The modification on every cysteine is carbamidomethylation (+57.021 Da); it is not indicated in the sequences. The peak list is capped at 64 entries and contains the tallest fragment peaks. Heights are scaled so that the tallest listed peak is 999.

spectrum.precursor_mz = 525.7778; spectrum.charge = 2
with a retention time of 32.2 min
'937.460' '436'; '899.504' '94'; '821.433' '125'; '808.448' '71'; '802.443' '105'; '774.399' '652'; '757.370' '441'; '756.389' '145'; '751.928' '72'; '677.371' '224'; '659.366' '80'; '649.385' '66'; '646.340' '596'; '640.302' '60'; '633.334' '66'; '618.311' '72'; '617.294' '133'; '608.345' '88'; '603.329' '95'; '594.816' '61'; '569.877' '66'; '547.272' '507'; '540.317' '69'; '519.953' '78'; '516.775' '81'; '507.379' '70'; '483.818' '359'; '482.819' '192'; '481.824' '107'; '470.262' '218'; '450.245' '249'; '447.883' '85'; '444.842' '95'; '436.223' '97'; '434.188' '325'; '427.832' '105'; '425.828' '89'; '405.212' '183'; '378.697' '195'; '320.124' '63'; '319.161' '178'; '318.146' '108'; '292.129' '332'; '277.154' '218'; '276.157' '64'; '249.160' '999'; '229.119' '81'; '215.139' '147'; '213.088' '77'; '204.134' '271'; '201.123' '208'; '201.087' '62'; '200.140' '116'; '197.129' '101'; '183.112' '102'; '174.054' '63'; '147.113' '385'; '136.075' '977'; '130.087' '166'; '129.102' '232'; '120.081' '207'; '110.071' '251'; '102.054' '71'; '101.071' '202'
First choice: LYQVLDDGK [99%]
Modified residues: none | Formula: C47H75N11O16 | Precursor error: +1.6 ppm | Matched intensity: 62% | Cleavages seen: 8 of 8 | Order not shown by the fragments: none
Fragment ions:
ion	m/z
imm(Q)	101.071
y1-18	129.102
y1-17	130.087
imm(Y)	136.075
y1	147.113
int LD-28	201.123
y2	204.134
int LD	229.119
a2	249.160
b2	277.154
int YQ	292.129
y3	319.161
y7-18^2	378.697
b3	405.212
y4	434.188
parent-18^2	516.775
y5	547.272
y6	646.340
y7-18	756.389
y7-17	757.370
y7	774.399
y8	937.460

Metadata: Species sampled: Homo sapiens. Protease: trypsin. Spectra were acquired by HCD fragmentation.